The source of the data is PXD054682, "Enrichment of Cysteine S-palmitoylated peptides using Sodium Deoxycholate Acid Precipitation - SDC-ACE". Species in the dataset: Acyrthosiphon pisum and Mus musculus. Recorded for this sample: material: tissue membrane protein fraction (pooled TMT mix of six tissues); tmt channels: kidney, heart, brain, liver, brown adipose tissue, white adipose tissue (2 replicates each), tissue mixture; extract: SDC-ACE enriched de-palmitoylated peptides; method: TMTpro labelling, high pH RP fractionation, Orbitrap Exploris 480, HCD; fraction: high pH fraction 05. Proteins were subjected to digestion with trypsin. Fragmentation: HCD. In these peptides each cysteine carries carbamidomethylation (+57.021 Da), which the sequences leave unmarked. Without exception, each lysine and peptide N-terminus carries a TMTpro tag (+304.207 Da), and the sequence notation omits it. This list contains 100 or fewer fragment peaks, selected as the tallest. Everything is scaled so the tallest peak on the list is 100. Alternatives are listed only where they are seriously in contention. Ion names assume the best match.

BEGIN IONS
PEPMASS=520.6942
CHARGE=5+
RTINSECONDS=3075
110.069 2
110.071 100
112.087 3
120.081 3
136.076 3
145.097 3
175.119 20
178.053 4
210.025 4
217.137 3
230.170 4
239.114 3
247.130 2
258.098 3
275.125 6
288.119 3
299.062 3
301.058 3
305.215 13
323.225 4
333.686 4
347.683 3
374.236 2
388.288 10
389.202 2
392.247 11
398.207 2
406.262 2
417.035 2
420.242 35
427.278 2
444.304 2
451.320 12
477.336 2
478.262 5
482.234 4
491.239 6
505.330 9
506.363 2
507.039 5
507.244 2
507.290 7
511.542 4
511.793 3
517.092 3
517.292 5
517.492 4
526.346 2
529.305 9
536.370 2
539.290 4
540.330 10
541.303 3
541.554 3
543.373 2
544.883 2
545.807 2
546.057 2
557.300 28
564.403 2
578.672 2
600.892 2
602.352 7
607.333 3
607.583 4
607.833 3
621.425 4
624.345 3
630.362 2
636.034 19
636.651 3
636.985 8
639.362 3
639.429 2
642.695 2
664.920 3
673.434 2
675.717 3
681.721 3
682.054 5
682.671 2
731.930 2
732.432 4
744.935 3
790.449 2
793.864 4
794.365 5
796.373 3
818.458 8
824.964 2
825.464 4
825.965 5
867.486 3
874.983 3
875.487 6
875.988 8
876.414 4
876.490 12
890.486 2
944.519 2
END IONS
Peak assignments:
  175.12 y1 +R
  444.30 y3 +LR
  543.37 y4 +V
  544.88 y6++ +KL
  673.43 y8++ +QE
  540.33 y10+++ +LC
  578.67 y11+++ +D
  602.35 y12+++ +A
  636.03 y13+++ +T
  681.72 y14+++ +H
  420.24 b1 +D
  557.30 b2 +H
  347.68 b3++ +H
  398.21 b4++ +T
  491.24 b6++ +AD
  427.28 y3-NH3
  526.35 y4-NH3
  639.43 y5-NH3
  536.37 y6-NH3++
  600.89 y7-NH3++
  664.92 y8-NH3++
  744.94 y9-NH3++
  539.29 b2-H2O
  389.20 b4-H2O++
  482.23 b6-H2O++
  392.25 a1
  529.31 a2
  517.09 precursor-H2O^5
  517.29 precursor-NH3^5
  239.11 internal HT
  247.13 internal HH-CO
  275.13 internal HH
  288.12 internal TAD
  110.07 imm. H
  112.09 imm. R-NH3
  305.22 intact tag
  517.49 precursor-NH3^5 iso1
  682.05 y14+++ iso1
Possible identities:
#1 DHHTADLCQEKLVLRR (high)
Molecular formula: C99[13C]14H189N31[15N]4O32S; Calculated monoisotopic mass: 2598.4310 Da; Precursor error: +1.4 ppm; Explained intensity: 58%; Cleavages seen: 11 of 15; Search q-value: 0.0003; Species: Mus musculus